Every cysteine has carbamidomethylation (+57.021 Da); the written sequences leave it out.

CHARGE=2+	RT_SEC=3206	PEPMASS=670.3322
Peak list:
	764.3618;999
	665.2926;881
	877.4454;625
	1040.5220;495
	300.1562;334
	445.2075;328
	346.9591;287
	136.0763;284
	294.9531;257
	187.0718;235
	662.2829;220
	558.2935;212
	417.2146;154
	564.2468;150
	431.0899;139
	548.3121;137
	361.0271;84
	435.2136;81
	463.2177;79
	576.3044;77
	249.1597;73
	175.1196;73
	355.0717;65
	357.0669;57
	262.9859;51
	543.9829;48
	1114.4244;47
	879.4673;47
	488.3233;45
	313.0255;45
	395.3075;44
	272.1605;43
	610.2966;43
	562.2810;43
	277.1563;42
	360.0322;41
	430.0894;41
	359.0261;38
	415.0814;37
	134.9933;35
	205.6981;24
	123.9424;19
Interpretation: Q(deam)GLYLVTEMER [very high, 99%]
Mods: deamidation on Q1
Elemental formula: C58H94N14O20S
Precursor error: +0.7 ppm
Bond coverage: 7 of 10
Observed mass: 1338.650 Da
Order taken from the database: Q1-G2, E8-E10
Ions assigned: 136.0763 -> imm Y | 175.1196 -> y(1) | 187.0718 -> b(2) | 249.1597 -> int. LY-CO | 272.1605 -> a(3) | 277.1563 -> int. LY | 300.1562 -> b(3) | 445.2075 -> b(4)-H2O | 463.2177 -> b(4) | 548.3121 -> a(5) | 558.2935 -> b(5)-H2O | 564.2468 -> y(4) | 576.3044 -> b(5) | 665.2926 -> y(5) | 764.3618 -> y(6) | 877.4454 -> y(7)

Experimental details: Organism: Homo sapiens. Digestion enzyme: trypsin. Fragmented by HCD.